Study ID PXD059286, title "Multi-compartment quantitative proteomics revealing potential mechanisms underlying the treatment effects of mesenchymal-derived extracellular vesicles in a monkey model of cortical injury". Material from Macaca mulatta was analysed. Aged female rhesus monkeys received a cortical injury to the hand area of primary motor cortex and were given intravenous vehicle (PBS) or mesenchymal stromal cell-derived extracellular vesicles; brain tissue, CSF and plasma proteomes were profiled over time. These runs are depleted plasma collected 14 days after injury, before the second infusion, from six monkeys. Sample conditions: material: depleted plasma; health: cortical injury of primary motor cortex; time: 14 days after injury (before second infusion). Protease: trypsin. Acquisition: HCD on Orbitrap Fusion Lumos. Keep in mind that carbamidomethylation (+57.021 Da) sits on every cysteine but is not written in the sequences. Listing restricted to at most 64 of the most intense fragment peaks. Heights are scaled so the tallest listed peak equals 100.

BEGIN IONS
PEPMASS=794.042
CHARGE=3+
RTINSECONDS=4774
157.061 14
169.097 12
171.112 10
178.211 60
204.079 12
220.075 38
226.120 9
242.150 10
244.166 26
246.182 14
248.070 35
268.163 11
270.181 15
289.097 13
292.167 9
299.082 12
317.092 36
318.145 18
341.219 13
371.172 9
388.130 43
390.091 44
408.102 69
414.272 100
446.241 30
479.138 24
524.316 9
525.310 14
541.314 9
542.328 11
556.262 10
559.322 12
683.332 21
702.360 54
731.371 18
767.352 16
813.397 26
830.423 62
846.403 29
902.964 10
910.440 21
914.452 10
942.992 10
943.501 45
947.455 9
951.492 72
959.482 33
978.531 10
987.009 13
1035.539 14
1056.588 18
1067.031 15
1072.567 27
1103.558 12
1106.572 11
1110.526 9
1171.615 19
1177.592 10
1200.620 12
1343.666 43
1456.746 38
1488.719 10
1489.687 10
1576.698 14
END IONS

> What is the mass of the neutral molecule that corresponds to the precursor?
Using (m/z − 1.00728) × 3, the mass is 2379.104 Da.

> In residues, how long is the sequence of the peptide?
Number of residues: 21.

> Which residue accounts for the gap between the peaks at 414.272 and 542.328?
The step is 128.056; glutamine (Q) has residue mass 128.059 and matches it.

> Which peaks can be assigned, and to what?
int. AP at 169.097, int. LG at 171.112, a2 at 220.075, int. QP at 226.120, int. LQ at 242.150, y2 at 246.182, b2 at 248.070, int. QC at 289.097, int. YK at 292.167, int. PGY at 318.145, b3-H2O at 390.091, b3 at 408.102, y4 at 414.272, int. PGYK at 446.241, b4 at 479.138, y5-NH3 at 525.310, y5 at 542.328, int. PGYKL at 559.322, y6 at 702.360, y7-NH3 at 813.397, y7 at 830.423, y16(2+) at 902.964, y17-NH3(2+) at 942.992, y8 at 943.501, y17(2+) at 951.492, y18(2+) at 987.009, y9 at 1056.588, y19(2+) at 1067.031, y20(2+) at 1110.526, y10 at 1171.615, y12 at 1343.666, y13 at 1456.746

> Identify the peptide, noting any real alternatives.
1) CSCAPGYKLGDDLLQCQPAVK (99%)